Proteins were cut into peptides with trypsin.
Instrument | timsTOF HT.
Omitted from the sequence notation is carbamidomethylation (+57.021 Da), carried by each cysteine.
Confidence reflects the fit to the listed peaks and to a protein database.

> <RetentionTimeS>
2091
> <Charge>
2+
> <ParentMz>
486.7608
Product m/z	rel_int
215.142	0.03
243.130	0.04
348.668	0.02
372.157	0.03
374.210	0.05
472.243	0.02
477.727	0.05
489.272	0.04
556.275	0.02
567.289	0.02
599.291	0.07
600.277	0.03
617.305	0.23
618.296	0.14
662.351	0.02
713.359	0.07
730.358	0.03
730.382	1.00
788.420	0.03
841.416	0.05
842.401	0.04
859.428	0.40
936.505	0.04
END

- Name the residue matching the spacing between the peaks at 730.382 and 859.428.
  Gap of 129.046 observed, consistent with residue mass 129.043 for glutamate (E).

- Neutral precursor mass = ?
  Taking the proton mass 1.00728 off the m/z and then multiplying by 2 gives 971.507 Da.

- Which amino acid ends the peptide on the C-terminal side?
  Arginine, written R.

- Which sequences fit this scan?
  LELENQAR
Chance of being right: 0.95

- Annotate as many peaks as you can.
  215.142 (a2), 243.130 (b2), 374.210 (y3), 599.291 (y5-H2O), 600.277 (y5-NH3), 617.305 (y5), 713.359 (y6-NH3), 730.382 (y6), 841.416 (y7-H2O), 842.401 (y7-NH3), 859.428 (y7)

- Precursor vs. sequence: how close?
  With a calculated m/z of 486.7591, the error comes to +3.5 ppm.

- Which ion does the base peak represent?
  It is y6 at m/z 730.382: the last 6 residues (LENQAR), charge 1+.

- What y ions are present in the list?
  y3, y5, y6 and y7.